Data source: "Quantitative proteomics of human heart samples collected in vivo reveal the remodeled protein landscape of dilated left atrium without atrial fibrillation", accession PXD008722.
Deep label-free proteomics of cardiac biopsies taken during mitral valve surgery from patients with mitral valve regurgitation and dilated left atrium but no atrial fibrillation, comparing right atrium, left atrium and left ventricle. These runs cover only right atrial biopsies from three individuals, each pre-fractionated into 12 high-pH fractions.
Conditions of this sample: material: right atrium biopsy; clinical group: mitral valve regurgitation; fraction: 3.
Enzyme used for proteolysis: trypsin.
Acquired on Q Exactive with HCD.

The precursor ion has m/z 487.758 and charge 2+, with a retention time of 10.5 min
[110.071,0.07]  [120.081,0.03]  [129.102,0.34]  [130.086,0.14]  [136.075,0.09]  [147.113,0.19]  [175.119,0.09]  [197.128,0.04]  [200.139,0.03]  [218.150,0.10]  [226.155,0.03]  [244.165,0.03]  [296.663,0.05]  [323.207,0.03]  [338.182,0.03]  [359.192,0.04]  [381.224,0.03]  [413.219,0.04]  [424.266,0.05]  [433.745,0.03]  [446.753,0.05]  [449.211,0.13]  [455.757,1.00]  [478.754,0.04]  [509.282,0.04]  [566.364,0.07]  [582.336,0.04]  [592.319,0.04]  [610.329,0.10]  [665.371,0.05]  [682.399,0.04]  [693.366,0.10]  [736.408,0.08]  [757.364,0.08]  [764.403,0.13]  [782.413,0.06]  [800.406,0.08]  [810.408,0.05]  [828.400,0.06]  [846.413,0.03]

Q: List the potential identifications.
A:
1. [-17.0265]-QLRQTM[+15.9949]AK [99%]

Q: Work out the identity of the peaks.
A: 129.102 y1-18; 130.086 y1-17; 147.113 y1; 197.128 a2; 200.139 y2-18; 218.150 y2; 296.663 b5-18^2; 381.224 b3; 455.757 p-64^2; 478.754 p-18^2; 509.282 b4; 582.336 a5; 592.319 b5-18; 610.329 b5; 693.366 b6-64; 757.364 b6; 764.403 b7-64; 800.406 a7; 828.400 b7

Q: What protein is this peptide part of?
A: Isovaleryl-CoA dehydrogenase, mitochondrial (IVD, P26440), residues 51 to 58.

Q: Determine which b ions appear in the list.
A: b3, b4, b5, b6 and b7.

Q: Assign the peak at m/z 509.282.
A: m/z 509.282 is due to b4, that is, the first 4 residues (QLRQ), charge 1+.

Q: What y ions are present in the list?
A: y1 and y2.